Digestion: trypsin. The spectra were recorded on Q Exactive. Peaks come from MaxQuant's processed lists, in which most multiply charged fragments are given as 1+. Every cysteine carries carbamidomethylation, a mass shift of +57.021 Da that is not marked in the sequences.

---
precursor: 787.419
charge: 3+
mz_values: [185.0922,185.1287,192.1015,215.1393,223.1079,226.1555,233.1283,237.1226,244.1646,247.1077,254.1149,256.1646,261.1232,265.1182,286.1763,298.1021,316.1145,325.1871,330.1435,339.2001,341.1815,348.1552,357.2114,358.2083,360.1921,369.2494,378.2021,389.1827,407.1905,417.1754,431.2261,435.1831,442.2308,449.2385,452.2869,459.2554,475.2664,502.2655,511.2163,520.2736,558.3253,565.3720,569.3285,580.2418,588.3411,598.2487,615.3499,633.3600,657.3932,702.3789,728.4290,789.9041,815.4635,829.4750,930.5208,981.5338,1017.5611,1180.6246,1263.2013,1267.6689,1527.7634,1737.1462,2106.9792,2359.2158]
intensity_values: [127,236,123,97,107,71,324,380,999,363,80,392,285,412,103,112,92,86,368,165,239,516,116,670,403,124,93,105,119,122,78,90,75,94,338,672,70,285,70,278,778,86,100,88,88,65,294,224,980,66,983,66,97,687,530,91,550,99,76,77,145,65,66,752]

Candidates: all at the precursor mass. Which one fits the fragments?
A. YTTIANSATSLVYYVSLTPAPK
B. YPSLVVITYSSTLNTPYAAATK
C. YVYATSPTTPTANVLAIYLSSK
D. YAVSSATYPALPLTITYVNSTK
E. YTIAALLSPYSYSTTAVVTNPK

YTIAALLSPYSYSTTAVVTNPK (E).

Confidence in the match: high, 99%
Fragment annotation: 244.1646 is y2 | 358.2083 is y3 | 459.2554 is y4 | 558.3253 is y5 | 657.3932 is y6 | 728.4290 is y7 | 829.4750 is y8 | 1017.5611 is y10 | 1527.7634 is y14 | 265.1182 is b2 | 378.2021 is b3 | 449.2385 is b4 | 520.2736 is b5 | 633.3600 is b6 | 930.5208 is b9 | 1180.6246 is b11 | 226.1555 is y2-18 | 341.1815 is y3-17 | 442.2308 is y4-17 | 247.1077 is b2-18 | 360.1921 is b3-18 | 431.2261 is b4-18 | 502.2655 is b5-18 | 615.3499 is b6-18 | 815.4635 is b8-18 | 237.1226 is a2 | 185.0922 is internal SP | 185.1287 is internal IA | 215.1393 is internal TI | 233.1283 is internal PY-28 | 256.1646 is internal IAA | 261.1232 is internal PY | 286.1763 is internal TIA | 330.1435 is internal SPY-18 | 348.1552 is internal SPY | 357.2114 is internal TIAA | 369.2494 is internal IAAL | 511.2163 is internal PYSY | 598.2487 is internal PYSYS